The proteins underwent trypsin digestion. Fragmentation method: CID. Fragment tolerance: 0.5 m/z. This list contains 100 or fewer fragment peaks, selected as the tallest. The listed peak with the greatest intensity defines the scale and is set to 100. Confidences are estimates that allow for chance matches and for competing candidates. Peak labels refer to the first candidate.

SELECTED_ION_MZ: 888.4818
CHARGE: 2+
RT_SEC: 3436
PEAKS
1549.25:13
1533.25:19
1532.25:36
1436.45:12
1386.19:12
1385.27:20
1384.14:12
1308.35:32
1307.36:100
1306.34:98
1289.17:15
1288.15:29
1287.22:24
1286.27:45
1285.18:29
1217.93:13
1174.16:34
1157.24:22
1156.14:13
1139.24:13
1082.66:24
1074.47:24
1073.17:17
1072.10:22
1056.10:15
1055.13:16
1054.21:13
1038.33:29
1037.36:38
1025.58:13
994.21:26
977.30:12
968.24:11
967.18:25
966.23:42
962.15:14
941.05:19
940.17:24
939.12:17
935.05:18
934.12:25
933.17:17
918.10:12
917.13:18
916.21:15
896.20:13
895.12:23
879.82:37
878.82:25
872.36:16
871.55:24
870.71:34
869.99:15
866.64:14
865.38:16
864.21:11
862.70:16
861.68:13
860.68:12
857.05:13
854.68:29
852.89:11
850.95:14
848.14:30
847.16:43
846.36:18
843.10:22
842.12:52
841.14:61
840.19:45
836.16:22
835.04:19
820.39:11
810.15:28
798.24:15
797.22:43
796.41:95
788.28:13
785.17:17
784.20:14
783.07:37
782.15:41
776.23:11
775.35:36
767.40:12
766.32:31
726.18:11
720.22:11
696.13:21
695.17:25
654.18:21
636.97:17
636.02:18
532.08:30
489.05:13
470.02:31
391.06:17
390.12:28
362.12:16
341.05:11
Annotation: [(341.05, "b3"), (362.12, "y3"), (470.02, "b4"), (532.08, "y5"), (695.17, "y6"), (775.35, "y15^2+"), (782.15, "y7"), (810.15, "b8"), (864.21, "b9-17"), (895.12, "y8"), (896.20, "y8 M+1"), (966.23, "y9"), (967.18, "y9 M+1"), (977.30, "b10-17"), (1037.36, "y10"), (1038.33, "y10 M+1"), (1306.34, "y13"), (1307.36, "y13 M+1")]
ID: IINEPTAAALSYGLTNK
Chance of being right: 99%
Modified residues: none; Molecular formula: C79H130N20O26; Precursor error: +1.4 ppm; Share of listed intensity explained: 25%; Observed mass: 1774.949 Da